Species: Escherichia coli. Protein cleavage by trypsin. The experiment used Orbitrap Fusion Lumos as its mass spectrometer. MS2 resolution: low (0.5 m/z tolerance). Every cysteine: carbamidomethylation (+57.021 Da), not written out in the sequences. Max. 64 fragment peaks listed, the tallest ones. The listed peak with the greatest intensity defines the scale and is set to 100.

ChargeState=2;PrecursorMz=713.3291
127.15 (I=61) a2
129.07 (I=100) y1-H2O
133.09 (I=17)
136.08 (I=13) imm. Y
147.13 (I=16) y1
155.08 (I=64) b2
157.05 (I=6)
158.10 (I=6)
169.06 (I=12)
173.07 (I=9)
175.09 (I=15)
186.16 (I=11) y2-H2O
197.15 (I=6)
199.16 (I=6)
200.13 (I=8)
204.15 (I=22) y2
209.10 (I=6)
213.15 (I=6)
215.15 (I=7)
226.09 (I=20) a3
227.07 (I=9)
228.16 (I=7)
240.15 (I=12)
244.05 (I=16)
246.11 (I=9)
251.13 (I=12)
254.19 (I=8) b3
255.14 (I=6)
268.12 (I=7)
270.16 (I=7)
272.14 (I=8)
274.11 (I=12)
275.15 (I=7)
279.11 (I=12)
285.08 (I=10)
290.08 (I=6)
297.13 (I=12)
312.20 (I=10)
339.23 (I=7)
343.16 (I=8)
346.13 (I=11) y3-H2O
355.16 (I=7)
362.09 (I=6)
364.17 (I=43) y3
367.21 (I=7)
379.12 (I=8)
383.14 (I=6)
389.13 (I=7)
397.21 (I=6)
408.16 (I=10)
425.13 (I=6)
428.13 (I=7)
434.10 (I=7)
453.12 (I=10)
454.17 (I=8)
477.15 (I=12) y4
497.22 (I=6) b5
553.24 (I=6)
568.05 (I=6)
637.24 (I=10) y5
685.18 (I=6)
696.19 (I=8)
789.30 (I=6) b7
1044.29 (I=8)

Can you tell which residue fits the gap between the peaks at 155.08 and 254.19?
The distance between the peaks is 99.11, which fits the residue mass of valine (V), 99.07.

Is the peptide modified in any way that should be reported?
No reportable modification.

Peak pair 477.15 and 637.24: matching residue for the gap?
Taking the difference yields 160.09, in agreement with cysteine (C) with carbamidomethylation, residue mass 160.03.

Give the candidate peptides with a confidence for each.
GPVKDYECLCGK - 99%